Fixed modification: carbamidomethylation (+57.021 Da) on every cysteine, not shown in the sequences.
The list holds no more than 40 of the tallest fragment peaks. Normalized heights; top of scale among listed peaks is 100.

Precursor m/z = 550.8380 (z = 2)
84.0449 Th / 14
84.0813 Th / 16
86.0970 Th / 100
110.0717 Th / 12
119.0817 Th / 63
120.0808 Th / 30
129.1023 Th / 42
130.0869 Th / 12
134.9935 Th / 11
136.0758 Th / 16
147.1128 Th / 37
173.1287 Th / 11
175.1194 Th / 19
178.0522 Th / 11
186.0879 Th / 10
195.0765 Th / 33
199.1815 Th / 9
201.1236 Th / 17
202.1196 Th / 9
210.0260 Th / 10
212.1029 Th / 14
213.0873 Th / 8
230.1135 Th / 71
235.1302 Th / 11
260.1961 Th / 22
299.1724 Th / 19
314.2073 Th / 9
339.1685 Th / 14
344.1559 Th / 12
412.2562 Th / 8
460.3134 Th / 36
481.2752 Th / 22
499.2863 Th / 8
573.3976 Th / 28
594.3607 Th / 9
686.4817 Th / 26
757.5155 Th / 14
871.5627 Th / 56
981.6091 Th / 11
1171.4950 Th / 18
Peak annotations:
86.0970 → immonium L/I
230.1135 → b2+
871.5627 → y8+
129.1023 → y1-H2O+
147.1128 → y1+
460.3134 → y4+
573.3976 → y5+
686.4817 → y6+
260.1961 → y2+
299.1724 → NAL internal
201.1236 → IS internal
84.0813 → immonium K-NH3
84.0449 → immonium Q-NH3
212.1029 → b2-H2O+
757.5155 → y7+
344.1559 → b3+
130.0869 → y1-NH3+
981.6091 → y9-H2O+
173.1287 → IS-CO internal
186.0879 → NA internal
202.1196 → a2+
314.2073 → LIS internal
213.0873 → b2-NH3+
412.2562 → NALI internal
Proposed peptide: TQNALISILK (99%)
Formula: C49H89N13O15
Theoretical neutral mass: 1099.6601 Da
Error: +1.2 ppm
Share of listed intensity explained: 67%
Bond coverage: 7 of 9
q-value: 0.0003
From protein: Nucleolar complex protein 14 (NOP14, Q99207)
Protein positions: 451-460
Residues the ladder does not order: T1-Q2, S7-I8

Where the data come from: Organisms in this study: Chlamydomonas reinhardtii and Saccharomyces cerevisiae. Sample conditions: material: cell lysate; medium: full medium with 2% glucose; extract: GFP-Trap co-immunoprecipitation, on-bead tryptic digest. Digestion: trypsin. The experiment used Q Exactive HF as its mass spectrometer. Processing: isotope clusters collapsed and converted to charge 1; other peaks left as measured.